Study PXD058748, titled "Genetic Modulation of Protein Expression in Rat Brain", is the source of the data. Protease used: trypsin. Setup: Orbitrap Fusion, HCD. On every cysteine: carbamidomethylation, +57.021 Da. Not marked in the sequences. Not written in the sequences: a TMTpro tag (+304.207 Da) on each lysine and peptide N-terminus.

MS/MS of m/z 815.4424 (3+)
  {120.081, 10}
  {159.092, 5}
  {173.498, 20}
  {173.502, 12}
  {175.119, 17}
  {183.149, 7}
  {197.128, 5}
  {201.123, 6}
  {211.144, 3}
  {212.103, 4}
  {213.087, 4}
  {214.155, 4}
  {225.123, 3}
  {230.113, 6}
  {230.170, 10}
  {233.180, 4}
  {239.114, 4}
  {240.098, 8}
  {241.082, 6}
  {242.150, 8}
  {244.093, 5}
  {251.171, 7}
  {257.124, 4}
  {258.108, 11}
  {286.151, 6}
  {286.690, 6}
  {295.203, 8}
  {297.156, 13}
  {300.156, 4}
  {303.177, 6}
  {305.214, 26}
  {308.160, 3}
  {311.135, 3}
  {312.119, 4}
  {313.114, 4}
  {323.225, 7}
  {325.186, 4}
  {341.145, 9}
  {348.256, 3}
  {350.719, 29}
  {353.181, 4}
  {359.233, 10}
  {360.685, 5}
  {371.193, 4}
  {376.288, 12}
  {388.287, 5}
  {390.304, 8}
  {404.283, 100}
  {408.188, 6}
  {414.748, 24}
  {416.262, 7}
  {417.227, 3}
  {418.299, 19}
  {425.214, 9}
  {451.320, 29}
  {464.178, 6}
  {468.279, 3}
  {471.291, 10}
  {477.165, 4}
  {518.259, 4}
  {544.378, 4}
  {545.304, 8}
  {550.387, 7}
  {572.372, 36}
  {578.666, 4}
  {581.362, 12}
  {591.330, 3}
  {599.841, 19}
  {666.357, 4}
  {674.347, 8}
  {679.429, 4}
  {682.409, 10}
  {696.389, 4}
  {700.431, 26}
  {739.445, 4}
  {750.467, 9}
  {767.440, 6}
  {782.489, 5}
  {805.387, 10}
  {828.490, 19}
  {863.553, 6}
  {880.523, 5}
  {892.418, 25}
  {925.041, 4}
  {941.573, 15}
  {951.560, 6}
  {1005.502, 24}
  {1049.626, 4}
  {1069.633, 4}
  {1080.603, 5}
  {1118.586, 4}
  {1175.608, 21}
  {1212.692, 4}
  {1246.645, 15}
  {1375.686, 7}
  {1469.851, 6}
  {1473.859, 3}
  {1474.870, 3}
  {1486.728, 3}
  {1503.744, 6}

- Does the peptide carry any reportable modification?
  Nope.

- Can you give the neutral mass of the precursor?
  2443.305 Da, the result of (m/z minus 1.00728) times 3.

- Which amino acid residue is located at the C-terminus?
  Arginine (R).

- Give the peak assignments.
  y1 +R 175.12, y2 +Q 303.18, y3 +L 416.26, y4 +E 545.30, y5 +E 674.35, y6 +M 805.39, y7 +S 892.42, y8 +L 1005.50, y9 +I 1118.59, y10 +G 1175.61, y11 +A 1246.65, y12 +E 1375.69, y13 +Q 1503.74, b1 +V 404.28, b3 +PA 572.37, b4 +Q 700.43, b5 +Q 828.49, b6 +L 941.57, b7 +Q 1069.63, y2-17 286.15, y13-17 1486.73, a1 376.29, a3 544.38, int. LS 201.12, int. QL-28 214.16, int. QE-28 230.11, int. QE-18 240.10, int. QL 242.15, int. QQ 257.12, int. QE 258.11, int. PAQ 297.16, int. LQE-18 353.18, int. LQE 371.19, int. PAQQ 425.21, int. SMEE 477.17, int. PAQQLQ 666.36, intact tag 305.21

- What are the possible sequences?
  #1 VPAQQLQEAGILSMEELQR (0.99)

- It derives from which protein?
  Plectin (Plec, P30427), residues 2793 to 2811; number of other genes with the same peptide: 1.

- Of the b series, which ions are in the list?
  b1, b3, b4, b5, b6 and b7.

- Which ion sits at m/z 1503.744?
  Peak m/z 1503.744 -> y13: the last 13 residues (QEAGILSMEELQR), charge 1+.

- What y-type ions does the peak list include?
  y1, y2, y3, y4, y5, y6, y7, y8, y9, y10, y11, y12 and y13.